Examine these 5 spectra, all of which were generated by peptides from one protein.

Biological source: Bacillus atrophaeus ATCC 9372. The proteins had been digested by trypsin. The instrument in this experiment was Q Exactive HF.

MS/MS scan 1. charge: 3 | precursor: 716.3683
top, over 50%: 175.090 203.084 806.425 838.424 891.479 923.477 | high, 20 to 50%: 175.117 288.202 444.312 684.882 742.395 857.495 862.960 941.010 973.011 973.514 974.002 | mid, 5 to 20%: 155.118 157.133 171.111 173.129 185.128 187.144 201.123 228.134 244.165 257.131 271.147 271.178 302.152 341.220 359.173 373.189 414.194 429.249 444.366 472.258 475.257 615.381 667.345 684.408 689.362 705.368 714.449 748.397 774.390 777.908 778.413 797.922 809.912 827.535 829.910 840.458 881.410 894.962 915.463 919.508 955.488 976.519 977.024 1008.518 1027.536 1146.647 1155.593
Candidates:
- MAVGLGADVTM[Oxidation]IDLNADRLR: high, 99%
Labelled peaks: 175.117 (y1), 288.202 (y2), 857.495 (y7), 429.249 (y7++), 667.345 (y11++), 774.390 (y13++), 809.912 (y14++), 838.424 (y15++), 894.962 (y16++), 923.477 (y17++), 973.011 (y18++), 1008.518 (y19++), 203.084 (b2), 302.152 (b3), 359.173 (b4), 472.258 (b5), 915.463 (b10), 271.178 (y2-NH3), 840.458 (y7-NH3), 955.488 (y8-NH3), 742.395 (y13-CH4SO++), 777.908 (y14-CH4SO++), 806.425 (y15-CH4SO++), 829.910 (y15-NH3++), 862.960 (y16-CH4SO++), 891.479 (y17-CH4SO++), 941.010 (y18-CH4SO++), 175.090 (a2), 171.111 (int AV), 173.129 (int VT-CO), 201.123 (int VT), 228.134 (int LN), 341.220 (int AVGL), 414.194 (int DLNA), 778.413 (y14-CH4SO++ isotope), 973.514 (y18++ isotope)

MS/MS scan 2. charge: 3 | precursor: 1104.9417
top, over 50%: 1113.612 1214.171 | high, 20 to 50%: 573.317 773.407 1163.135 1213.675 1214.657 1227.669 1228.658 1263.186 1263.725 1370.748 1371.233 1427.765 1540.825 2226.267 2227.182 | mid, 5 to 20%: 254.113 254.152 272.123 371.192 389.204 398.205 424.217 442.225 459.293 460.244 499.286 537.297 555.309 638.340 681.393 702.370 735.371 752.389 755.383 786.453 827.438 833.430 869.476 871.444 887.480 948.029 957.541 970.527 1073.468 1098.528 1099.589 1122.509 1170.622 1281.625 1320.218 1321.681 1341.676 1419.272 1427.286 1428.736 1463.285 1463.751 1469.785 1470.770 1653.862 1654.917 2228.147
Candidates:
- TSTVALTNVTVPYALQIANKGAAAAIAENQALK: high, 99%
Labelled peaks: 459.293 (y4), 702.370 (y6), 773.407 (y7), 957.541 (y9), 1227.669 (y13), 1469.785 (y15), 1540.825 (y16), 948.029 (y19++), 2226.267 (y22), 1113.612 (y22++), 1163.135 (y23++), 1213.675 (y24++), 1263.186 (y25++), 1320.218 (y26++), 1427.286 (y28++), 389.204 (b4), 460.244 (b5), 573.317 (b6), 887.480 (b9), 1214.171 (b25++), 1370.748 (b28++), 1427.765 (b29++), 272.123 (b3-H2O), 371.192 (b4-H2O), 442.225 (b5-H2O), 555.309 (b6-H2O), 869.476 (b9-H2O), 970.527 (b10-H2O), 1419.272 (b29-NH3++)

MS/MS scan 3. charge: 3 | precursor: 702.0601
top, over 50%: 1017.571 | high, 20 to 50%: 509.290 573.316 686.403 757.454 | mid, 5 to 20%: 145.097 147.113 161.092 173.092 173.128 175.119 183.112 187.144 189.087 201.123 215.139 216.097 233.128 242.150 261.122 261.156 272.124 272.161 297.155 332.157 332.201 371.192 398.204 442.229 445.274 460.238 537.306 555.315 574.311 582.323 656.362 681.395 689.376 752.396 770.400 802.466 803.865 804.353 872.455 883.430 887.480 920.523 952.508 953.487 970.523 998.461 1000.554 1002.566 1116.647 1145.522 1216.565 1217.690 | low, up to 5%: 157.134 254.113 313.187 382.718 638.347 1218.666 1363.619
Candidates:
- TSTVALTNVTVPYALQIANK: high, 99%
Labelled peaks: 147.113 (y1), 261.156 (y2), 445.274 (y4), 757.454 (y7), 920.523 (y8), 1017.571 (y9), 509.290 (y9++), 1116.647 (y10), 1217.690 (y11), 189.087 (b2), 460.238 (b5), 573.316 (b6), 887.480 (b9), 1000.554 (y9-NH3), 272.124 (b3-H2O), 371.192 (b4-H2O), 442.229 (b5-H2O), 555.315 (b6-H2O), 656.362 (b7-H2O), 770.400 (b8-H2O), 970.523 (b10-H2O), 161.092 (a2), 173.128 (int TV-CO), 183.112 (int TV-H2O), 187.144 (int LT-CO), 201.123 (int TV), 215.139 (int LT), 216.097 (int TN), 233.128 (int PY-CO), 242.150 (int LQ), 261.122 (int PY), 272.161 (int TVA), 313.187 (int ALQ)
Another precursor seems to contribute: TALTIGADFAFDSYGDWKK/3 at m/z 702.68, with 173.092 (b2), 883.430 (y7), 998.461 (y8), 1145.522 (y9), 1216.565 (y10)

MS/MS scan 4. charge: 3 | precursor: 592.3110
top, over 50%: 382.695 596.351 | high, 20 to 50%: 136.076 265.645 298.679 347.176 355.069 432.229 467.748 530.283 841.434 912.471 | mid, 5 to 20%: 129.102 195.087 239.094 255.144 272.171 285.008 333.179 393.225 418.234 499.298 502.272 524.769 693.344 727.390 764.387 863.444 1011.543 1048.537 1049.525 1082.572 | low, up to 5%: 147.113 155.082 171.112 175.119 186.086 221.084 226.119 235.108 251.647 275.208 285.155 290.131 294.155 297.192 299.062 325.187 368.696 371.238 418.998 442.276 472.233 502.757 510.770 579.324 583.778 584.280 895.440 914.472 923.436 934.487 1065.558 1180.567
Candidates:
- HGVVHYAVANMPGAVPR: high, 99%
Labelled peaks: 175.119 (y1), 272.171 (y2), 371.238 (y3), 442.276 (y4), 499.298 (y5), 596.351 (y6), 298.679 (y6++), 727.390 (y7), 841.434 (y8), 912.471 (y9), 1011.543 (y10), 1082.572 (y11), 195.087 (b2), 294.155 (b3), 393.225 (b4), 530.283 (b5), 265.645 (b5++), 693.344 (b6), 347.176 (b6++), 764.387 (b7), 382.695 (b7++), 863.444 (b8), 432.229 (b8++), 934.487 (b9), 467.748 (b9++), 1048.537 (b10), 524.769 (b10++), 255.144 (y2-NH3), 579.324 (y6-NH3), 895.440 (y9-NH3), 1065.558 (y11-NH3), 155.082 (int PG), 171.112 (int AV), 186.086 (int AN), 226.119 (int PGA), 235.108 (int YA), 285.155 (int VAN), 325.187 (int PGAV), 136.076 (immonium Y)

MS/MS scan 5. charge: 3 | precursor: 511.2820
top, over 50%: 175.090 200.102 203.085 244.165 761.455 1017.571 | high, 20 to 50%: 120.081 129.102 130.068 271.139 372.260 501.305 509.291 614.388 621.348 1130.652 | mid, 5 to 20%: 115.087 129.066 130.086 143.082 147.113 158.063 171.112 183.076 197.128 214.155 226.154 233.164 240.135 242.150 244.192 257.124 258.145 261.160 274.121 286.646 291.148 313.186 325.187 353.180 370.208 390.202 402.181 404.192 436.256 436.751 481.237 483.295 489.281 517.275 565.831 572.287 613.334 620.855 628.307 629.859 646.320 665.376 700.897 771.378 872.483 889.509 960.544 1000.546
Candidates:
- MAAQIGAQFLEKPK: high, 99%
Labelled peaks: 147.113 (y1), 244.165 (y2), 372.260 (y3), 501.305 (y4), 614.388 (y5), 761.455 (y6), 889.509 (y7), 960.544 (y8), 1017.571 (y9), 509.291 (y9++), 1130.652 (y10), 565.831 (y10++), 629.859 (y11++), 665.376 (y12++), 700.897 (y13++), 203.085 (b2), 274.121 (b3), 402.181 (b4), 572.287 (b6), 771.378 (b8), 129.102 (y1-H2O), 130.086 (y1-NH3), 226.154 (y2-H2O), 483.295 (y4-H2O), 242.150 (y4-H2O++), 872.483 (y7-NH3), 436.256 (y7-H2O++), 436.751 (y7-NH3++), 1000.546 (y9-NH3), 620.855 (y11-H2O++), 621.348 (y11-NH3++), 175.090 (a2), 115.087 (int AA-CO), 129.066 (int GA), 143.082 (int AA), 171.112 (int IG), 200.102 (int AQ), 233.164 (int FL-CO), 240.135 (int EK-H2O), 257.124 (int GAQ), 258.145 (int EK), 261.160 (int FL), 271.139 (int AAQ), 313.186 (int AQI), 370.208 (int AQIG), 390.202 (int FLE), 404.192 (int GAQF), 120.081 (immonium F)

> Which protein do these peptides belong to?
Alanine dehydrogenase (BATR1942_13785, A0ABM5M0W5).

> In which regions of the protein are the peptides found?
MAAQIGAQFLEKPK (138-151), MAVGLGADVTMIDLNADRLR (184-203), HGVVHYAVANMPGAVPR (290-306), TSTVALTNVTVPYALQIANK (307-326), TSTVALTNVTVPYALQIANKGAAAAIAENQALK (307-339).

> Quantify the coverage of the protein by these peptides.
22% (84 of 378 residues).